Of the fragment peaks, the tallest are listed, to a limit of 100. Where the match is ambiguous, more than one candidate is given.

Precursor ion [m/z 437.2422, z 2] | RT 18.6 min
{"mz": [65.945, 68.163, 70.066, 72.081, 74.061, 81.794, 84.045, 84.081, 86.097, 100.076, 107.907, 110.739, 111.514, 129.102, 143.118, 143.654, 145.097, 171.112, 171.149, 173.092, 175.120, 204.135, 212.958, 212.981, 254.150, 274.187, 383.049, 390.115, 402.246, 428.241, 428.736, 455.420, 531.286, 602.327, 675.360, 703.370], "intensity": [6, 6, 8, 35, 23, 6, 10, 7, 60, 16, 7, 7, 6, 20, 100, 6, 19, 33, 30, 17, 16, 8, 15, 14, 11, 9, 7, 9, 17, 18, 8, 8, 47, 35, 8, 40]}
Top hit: GLTAEQVR 0.99
Mass error: -2.0 ppm
Share of listed intensity explained: 72%
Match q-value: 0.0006
Neutral mass: 872.470 Da
Stretches of unproven order: G1-L2
Peak identities: y(1) at 175.12, y(2) at 274.19, y(3) at 402.25, y(4) at 531.29, y(5) at 602.33, y(6) at 703.37, b(2) at 171.11, b(3)-H2O at 254.15, a(2) at 143.12, parent-H2O²⁺ at 428.24, parent-NH3²⁺ at 428.74, internal-TA-CO at 145.10, internal-TA at 173.09, Imm-V at 72.08, Imm-T at 74.06, Imm-E-H2O at 84.05, Imm-L/I at 86.10

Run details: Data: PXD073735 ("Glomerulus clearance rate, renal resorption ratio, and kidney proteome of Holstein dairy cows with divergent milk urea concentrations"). The specimen is from Bos taurus. Experimental condition: strain: German Holstein; material: kidney cortex and medulla; medium: total mixed ration, 15% crude protein. Protease: trypsin. Spectrometer: Q Exactive HF.